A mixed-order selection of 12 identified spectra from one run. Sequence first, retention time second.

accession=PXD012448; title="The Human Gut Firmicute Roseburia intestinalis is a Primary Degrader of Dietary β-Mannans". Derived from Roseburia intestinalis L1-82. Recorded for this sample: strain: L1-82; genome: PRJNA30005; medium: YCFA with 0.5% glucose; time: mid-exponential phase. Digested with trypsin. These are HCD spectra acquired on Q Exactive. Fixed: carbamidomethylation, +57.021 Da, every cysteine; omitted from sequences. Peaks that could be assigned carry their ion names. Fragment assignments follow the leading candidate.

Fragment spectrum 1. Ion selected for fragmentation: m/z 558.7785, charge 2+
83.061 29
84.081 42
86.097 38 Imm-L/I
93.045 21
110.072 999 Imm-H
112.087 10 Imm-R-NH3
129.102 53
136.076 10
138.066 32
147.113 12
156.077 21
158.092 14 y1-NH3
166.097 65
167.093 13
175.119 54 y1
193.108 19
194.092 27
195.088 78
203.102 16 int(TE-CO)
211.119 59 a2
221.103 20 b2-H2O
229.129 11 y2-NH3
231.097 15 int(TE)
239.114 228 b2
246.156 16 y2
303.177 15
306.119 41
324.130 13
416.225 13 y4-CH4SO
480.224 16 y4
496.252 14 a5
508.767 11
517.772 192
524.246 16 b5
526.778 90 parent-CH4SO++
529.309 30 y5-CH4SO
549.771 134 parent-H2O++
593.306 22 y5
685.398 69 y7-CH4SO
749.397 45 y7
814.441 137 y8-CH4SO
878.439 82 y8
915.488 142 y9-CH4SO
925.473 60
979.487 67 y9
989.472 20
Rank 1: HTEGVLSM(ox)AR
Certainty: 99%
Also possible: none found
Recorded at 13.6 min

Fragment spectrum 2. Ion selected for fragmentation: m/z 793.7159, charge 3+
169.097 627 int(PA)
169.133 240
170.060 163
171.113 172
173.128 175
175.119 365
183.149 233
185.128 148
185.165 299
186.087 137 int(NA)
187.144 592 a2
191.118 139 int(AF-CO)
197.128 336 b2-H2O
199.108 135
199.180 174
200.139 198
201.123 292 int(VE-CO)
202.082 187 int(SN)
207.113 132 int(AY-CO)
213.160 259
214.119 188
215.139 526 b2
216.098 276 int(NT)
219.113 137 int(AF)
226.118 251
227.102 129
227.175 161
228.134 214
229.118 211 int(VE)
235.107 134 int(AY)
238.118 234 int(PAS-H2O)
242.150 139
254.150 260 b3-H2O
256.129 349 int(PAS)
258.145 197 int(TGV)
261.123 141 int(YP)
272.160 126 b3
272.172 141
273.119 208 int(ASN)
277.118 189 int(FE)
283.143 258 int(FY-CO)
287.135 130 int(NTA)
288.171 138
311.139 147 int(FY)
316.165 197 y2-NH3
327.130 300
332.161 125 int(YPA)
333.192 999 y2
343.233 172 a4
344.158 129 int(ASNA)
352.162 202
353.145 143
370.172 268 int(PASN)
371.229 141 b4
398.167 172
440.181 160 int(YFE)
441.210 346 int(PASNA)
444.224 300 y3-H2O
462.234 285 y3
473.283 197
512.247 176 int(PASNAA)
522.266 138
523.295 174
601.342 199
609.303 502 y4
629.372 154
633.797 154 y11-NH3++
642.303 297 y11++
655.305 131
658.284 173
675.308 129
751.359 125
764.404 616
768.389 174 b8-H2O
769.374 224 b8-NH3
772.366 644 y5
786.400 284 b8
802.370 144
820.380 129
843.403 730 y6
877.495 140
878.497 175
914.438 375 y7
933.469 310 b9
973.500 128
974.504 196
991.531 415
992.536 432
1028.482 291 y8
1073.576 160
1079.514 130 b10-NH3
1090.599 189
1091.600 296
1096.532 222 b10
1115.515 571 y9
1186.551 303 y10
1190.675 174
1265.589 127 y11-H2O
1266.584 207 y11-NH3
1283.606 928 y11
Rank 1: ITGVENTAFYPASNAAYFEWK
Certainty: 99%
Also possible: none found
Recorded at 50.2 min

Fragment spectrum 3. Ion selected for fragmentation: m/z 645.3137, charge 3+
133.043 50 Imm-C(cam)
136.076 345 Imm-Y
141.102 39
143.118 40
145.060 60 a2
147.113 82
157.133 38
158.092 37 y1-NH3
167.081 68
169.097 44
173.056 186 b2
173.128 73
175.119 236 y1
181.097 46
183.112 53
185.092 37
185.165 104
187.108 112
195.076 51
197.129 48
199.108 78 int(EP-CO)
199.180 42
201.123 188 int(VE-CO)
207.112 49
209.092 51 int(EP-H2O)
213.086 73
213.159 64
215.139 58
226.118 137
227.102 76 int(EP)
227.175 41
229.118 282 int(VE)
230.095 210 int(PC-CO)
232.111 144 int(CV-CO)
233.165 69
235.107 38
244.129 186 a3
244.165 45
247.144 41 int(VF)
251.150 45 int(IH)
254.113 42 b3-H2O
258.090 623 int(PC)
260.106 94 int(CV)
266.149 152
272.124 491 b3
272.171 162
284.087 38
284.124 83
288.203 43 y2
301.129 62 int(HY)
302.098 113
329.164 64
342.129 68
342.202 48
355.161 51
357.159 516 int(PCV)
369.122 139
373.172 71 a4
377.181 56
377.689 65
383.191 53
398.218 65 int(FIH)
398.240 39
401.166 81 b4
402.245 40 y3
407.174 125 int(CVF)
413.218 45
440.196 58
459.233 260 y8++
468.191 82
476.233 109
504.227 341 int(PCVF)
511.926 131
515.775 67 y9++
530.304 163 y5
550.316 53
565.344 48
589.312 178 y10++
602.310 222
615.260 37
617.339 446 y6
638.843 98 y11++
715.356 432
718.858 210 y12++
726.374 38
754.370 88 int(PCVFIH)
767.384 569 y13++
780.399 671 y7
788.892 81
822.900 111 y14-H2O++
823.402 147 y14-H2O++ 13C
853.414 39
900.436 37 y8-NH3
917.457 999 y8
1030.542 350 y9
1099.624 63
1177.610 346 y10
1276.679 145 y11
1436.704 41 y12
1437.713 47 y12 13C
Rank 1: GDVEPCVFIHYSGANIR
Certainty: 99%
Also possible: none found
Recorded at 33.7 min

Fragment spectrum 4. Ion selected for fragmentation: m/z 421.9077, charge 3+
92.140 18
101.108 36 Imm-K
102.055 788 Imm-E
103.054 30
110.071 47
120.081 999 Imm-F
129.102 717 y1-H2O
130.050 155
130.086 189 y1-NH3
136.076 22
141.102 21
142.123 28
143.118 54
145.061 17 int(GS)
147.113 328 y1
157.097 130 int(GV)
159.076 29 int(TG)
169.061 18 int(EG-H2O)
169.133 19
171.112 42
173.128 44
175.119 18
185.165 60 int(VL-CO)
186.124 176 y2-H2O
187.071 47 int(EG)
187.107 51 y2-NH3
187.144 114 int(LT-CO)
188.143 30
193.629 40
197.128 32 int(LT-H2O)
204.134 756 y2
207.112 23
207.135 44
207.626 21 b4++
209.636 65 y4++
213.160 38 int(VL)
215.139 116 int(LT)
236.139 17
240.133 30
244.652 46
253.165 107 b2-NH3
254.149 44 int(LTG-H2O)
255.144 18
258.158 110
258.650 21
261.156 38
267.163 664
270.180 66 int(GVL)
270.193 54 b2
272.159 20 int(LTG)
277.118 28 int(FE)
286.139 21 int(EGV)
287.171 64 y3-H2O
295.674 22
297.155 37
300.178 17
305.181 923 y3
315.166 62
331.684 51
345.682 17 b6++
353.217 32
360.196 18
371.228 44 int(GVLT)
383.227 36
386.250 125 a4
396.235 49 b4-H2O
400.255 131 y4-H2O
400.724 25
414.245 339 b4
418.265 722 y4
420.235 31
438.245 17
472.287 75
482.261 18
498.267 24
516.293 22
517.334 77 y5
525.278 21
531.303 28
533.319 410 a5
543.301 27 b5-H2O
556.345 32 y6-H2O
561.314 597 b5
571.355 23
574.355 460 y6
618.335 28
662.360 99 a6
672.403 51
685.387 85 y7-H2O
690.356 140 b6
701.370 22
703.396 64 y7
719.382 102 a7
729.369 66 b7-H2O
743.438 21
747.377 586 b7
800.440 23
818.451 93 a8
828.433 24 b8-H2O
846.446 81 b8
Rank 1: IRGSFEGVLTGK
Certainty: 99%
Also possible: none found
Recorded at 22.0 min

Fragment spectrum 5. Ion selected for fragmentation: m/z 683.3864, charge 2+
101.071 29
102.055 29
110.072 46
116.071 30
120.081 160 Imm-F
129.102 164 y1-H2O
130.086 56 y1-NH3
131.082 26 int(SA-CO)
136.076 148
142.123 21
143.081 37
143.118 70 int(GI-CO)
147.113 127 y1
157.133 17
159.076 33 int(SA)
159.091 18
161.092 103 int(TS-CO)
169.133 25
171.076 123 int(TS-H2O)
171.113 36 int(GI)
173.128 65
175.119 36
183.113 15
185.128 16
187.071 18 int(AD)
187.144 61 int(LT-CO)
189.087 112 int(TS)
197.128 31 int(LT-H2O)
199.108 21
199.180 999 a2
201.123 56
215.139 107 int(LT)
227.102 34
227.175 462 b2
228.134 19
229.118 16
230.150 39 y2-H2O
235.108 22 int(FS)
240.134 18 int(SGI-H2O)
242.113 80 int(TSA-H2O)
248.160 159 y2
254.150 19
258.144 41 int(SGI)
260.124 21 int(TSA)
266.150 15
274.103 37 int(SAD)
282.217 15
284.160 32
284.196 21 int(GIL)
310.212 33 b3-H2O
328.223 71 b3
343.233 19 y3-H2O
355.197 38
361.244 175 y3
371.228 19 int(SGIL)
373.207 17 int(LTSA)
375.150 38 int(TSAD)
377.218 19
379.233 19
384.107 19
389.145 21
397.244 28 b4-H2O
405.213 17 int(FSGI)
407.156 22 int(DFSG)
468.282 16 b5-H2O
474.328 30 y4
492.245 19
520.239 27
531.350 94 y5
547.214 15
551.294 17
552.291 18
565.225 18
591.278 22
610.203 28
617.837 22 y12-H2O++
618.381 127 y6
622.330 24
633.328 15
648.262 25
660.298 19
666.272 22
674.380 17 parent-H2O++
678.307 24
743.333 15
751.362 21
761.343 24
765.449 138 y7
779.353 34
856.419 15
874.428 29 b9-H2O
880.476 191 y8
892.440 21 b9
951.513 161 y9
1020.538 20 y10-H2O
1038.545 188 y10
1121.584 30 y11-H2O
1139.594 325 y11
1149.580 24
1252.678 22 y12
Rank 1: LLTSADFSGILTK
Certainty: 99%
Also possible: none found
Recorded at 45.1 min

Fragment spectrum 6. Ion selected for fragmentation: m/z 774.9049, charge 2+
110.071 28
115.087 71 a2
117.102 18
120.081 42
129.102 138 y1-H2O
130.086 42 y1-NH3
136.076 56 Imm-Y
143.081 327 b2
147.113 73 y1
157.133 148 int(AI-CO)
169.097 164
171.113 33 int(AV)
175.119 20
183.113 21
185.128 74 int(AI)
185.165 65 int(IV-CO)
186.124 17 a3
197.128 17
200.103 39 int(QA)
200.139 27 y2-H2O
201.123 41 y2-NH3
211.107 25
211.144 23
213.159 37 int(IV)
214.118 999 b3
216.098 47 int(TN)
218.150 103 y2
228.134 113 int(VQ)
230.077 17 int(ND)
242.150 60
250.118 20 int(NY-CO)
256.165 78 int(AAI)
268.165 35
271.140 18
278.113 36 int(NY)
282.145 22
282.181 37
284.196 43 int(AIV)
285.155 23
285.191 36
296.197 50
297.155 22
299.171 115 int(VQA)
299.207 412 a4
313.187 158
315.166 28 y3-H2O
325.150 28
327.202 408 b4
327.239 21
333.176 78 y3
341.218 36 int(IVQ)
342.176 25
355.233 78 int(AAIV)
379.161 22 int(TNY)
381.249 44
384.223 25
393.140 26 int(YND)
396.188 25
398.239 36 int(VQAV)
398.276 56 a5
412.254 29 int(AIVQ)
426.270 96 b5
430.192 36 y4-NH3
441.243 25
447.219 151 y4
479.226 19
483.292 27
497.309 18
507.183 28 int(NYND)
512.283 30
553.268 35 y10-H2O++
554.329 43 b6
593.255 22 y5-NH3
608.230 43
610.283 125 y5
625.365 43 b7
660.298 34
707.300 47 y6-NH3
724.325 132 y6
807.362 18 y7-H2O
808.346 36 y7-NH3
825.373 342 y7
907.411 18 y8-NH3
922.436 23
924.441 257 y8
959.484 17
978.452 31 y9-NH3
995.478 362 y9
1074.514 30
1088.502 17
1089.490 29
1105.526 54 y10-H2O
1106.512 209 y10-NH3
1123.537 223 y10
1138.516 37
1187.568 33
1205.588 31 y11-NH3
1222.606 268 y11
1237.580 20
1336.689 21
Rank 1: AAAIVQAVTNYNDAK
Certainty: 99%
Also possible: none found
Recorded at 27.6 min

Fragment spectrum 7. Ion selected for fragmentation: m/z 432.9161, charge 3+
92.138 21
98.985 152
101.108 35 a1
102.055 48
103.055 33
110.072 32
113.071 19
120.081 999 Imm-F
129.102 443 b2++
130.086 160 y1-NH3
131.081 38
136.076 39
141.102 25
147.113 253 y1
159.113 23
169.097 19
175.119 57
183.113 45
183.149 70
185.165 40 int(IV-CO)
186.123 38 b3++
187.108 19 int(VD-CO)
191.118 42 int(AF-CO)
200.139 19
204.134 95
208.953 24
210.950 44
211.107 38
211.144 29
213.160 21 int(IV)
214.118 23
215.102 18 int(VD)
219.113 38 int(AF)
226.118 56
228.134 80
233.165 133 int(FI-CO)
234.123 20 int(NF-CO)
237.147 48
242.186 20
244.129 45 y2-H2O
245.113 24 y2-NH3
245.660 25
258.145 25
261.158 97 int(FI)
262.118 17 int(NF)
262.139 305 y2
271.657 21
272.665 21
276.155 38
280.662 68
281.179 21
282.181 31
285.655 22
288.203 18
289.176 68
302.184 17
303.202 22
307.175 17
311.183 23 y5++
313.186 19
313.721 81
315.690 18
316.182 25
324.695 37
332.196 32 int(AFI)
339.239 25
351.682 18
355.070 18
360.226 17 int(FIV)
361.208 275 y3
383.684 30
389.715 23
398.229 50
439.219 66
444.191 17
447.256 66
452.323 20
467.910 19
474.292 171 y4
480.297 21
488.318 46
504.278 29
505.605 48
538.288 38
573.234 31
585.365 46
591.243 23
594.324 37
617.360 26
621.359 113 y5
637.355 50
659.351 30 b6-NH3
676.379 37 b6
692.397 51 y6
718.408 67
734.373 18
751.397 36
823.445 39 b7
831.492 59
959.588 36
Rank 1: KKNFSAFIVDK
Certainty: 99%
Also possible: none found
Probably mixed in: LNVVYEK, 2+, precursor 432.75. Ions: b2 228.13, y2 276.16, y3 439.22, y4 538.29, y5 637.36, y6 751.40
Recorded at 17.9 min

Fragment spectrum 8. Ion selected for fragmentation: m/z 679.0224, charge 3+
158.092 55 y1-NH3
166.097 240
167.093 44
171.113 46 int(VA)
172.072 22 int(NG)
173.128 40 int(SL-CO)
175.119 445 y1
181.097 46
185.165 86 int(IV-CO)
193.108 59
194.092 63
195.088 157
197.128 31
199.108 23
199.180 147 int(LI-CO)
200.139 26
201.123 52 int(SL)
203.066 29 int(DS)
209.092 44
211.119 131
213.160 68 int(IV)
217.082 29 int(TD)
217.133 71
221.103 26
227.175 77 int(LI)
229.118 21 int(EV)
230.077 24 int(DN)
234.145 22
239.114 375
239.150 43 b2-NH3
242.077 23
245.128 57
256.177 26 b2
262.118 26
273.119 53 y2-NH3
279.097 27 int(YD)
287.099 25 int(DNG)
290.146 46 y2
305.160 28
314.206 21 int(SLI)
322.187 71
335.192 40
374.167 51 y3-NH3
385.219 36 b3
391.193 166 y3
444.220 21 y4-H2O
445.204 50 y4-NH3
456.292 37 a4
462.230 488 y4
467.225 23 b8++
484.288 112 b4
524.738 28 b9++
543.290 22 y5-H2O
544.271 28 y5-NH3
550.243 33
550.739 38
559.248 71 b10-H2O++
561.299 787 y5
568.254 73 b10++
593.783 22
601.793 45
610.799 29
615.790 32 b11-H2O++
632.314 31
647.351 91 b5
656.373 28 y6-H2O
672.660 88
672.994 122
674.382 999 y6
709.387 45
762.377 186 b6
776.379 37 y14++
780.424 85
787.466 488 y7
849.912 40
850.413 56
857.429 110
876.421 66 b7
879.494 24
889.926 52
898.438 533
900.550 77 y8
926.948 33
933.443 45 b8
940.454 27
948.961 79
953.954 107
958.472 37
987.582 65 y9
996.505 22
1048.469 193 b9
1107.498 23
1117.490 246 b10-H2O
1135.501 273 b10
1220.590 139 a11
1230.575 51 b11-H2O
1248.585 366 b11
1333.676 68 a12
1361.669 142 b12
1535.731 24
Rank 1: VREVYDNGDSLIIVATDR
Certainty: 99%
Also possible: none found
Recorded at 33.1 min

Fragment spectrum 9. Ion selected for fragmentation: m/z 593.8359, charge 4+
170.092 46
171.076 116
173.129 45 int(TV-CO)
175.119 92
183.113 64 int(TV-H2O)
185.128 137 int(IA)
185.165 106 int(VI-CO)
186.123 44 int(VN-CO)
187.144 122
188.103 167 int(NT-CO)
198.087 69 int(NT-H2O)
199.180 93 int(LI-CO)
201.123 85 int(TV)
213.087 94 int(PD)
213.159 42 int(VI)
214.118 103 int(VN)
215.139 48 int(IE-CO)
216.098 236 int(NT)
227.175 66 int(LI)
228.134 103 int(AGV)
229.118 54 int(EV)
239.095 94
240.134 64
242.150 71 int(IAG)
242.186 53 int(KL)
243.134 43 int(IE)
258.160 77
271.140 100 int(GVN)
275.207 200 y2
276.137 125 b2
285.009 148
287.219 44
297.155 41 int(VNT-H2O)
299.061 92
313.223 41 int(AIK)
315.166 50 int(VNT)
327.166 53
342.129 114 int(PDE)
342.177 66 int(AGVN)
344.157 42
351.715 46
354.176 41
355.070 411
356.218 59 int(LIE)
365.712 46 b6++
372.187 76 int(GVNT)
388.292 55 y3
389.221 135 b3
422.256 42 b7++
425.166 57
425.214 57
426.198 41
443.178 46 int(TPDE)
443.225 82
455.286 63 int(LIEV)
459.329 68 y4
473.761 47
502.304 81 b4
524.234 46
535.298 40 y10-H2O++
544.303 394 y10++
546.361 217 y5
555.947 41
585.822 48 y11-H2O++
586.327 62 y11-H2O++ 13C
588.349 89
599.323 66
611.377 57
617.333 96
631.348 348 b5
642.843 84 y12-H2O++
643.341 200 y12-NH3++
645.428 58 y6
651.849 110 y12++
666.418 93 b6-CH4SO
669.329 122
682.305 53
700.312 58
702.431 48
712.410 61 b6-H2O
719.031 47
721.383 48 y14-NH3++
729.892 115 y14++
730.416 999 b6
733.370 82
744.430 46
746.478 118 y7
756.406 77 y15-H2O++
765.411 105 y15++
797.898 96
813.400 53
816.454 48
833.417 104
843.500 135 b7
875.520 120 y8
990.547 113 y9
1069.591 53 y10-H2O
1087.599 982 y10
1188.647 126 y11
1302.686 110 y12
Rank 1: M(ox)KLIEVIAGVNTPDETVSAIKK
Certainty: 99%
Also possible: none found
Recorded at 32.6 min

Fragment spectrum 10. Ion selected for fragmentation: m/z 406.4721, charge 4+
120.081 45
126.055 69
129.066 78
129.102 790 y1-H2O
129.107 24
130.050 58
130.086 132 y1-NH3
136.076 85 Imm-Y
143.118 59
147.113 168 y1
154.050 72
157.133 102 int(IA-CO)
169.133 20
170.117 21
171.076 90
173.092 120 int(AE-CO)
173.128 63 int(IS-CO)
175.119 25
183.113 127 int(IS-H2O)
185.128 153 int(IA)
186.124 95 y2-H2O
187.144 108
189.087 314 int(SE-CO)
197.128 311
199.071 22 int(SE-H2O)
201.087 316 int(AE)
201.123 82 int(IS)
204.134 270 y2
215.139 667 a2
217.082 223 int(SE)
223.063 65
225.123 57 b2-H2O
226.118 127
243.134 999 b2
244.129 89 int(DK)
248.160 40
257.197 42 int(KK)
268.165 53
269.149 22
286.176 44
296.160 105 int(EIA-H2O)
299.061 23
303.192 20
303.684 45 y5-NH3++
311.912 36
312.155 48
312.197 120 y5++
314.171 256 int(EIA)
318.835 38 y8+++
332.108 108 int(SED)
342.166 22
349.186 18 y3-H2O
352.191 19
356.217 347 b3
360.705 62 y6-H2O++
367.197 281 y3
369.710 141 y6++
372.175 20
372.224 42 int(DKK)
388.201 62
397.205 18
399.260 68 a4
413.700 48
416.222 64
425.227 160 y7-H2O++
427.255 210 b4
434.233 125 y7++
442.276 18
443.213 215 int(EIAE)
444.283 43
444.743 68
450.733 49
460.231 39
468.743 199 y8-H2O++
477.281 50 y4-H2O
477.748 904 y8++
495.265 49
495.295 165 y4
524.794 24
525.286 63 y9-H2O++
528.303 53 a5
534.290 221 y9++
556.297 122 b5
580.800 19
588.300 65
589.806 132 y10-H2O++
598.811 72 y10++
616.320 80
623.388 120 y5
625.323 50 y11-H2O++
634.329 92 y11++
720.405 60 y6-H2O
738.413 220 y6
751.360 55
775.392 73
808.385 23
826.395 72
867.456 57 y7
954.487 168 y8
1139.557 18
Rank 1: IEIAEISEDKKYGK
Certainty: 99%
Also possible: none found
Recorded at 17.9 min

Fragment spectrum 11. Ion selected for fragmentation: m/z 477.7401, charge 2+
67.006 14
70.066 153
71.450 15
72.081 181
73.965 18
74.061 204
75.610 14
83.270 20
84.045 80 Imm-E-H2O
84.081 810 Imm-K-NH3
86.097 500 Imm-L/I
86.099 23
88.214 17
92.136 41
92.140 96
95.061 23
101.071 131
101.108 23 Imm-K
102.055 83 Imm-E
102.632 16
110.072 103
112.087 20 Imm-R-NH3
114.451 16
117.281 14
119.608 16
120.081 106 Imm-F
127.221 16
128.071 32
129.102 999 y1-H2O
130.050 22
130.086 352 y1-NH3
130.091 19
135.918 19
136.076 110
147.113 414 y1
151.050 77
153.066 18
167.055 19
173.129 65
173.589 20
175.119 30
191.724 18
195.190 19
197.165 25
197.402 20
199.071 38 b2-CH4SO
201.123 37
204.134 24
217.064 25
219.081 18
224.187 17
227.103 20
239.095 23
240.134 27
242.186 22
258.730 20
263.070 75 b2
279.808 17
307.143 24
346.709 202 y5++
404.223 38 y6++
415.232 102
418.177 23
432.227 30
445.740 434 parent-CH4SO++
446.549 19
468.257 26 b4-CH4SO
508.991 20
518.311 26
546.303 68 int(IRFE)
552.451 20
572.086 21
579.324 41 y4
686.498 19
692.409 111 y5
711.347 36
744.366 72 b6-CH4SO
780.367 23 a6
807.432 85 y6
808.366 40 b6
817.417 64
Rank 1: M(ox)DIRFEK
Certainty: 85%
Also possible: something unlisted 15%
Recorded at 14.6 min

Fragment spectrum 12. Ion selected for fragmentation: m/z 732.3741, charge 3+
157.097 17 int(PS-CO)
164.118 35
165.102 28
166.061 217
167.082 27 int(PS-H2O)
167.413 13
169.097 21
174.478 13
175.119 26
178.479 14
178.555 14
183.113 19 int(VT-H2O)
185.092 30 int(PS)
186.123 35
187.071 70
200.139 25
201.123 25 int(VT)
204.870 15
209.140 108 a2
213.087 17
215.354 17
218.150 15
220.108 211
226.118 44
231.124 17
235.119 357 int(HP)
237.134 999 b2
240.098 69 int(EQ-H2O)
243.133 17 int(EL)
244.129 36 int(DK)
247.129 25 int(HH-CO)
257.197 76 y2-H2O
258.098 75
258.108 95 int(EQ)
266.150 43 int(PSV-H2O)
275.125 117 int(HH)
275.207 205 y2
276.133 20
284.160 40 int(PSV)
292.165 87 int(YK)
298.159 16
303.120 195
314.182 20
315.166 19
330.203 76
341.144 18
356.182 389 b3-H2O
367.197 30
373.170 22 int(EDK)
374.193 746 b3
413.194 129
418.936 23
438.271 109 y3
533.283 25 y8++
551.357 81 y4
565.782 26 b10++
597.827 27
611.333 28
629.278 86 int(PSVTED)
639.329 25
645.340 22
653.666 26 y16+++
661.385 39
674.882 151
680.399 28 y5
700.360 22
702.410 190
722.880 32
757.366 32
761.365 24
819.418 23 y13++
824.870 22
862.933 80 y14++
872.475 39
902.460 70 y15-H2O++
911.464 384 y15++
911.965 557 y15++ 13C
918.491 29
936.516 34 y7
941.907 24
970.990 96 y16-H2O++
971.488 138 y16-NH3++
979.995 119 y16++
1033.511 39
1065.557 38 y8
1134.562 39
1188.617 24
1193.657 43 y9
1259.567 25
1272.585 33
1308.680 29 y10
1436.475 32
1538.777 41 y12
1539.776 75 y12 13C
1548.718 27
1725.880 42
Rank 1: VHHPSVTEDKEQQELYKK
Certainty: 99%
Also possible: none found
Recorded at 13.5 min